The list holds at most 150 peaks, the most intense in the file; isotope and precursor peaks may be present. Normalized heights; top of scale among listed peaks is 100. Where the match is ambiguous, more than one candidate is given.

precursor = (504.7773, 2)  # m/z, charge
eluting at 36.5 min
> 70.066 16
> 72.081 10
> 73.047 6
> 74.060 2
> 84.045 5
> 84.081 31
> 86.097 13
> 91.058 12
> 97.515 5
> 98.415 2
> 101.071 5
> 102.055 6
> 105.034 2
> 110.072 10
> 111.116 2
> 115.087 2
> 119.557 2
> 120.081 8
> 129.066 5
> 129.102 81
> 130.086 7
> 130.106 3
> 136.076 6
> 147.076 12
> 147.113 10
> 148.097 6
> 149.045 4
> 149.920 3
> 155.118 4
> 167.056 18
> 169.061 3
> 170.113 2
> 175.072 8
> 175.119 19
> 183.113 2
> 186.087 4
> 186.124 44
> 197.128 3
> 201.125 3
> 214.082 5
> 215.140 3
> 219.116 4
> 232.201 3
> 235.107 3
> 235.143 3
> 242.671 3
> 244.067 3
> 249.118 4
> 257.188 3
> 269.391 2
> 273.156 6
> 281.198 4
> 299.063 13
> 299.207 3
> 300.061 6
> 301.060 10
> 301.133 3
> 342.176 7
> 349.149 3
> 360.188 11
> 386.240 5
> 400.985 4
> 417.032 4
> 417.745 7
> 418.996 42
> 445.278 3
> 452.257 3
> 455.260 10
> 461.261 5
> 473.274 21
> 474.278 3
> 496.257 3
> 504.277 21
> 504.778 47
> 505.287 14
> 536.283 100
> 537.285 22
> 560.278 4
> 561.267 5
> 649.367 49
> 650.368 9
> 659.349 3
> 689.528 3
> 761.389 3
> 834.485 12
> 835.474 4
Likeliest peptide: SSGKLPYTR
Confidence: confident, 99%
PTMs: none | Bond coverage: 5 of 8 | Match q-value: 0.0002 | Neutral mass: 1007.540 Da | Order not fixed by the main ion series: G3-K4, P6-T8
Fragment matches:
immonium P	70.066
immonium T	74.060
immonium K-NH3	84.081
immonium L/I	86.097
immonium Y	136.076
a2	147.076
b2	175.072
y1	175.119
b3-H2O	214.082
int SGK	273.156
int GKL	299.207
b4-H2O	342.176
b4	360.188
int SGKL	386.240
y7++	417.745
a5	445.278
y8-H2O++	452.257
b5-H2O	455.260
y8++	461.261
b5	473.274
b5 isotope	474.278
precursor++	504.778
y4	536.283
y4 isotope	537.285
y5	649.367
y5 isotope	650.368
y7	834.485

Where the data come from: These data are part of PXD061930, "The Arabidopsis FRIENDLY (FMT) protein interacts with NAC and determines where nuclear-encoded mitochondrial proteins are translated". The sample comes from Arabidopsis thaliana. Conditions of this sample: material: seedlings; time: 8 days growth, 6 h biotin labelling; medium: liquid medium; extract: streptavidin-purified biotinylated proteins, on-bead trypsin digest. enzyme=trypsin. Instrument: Q Exactive Plus.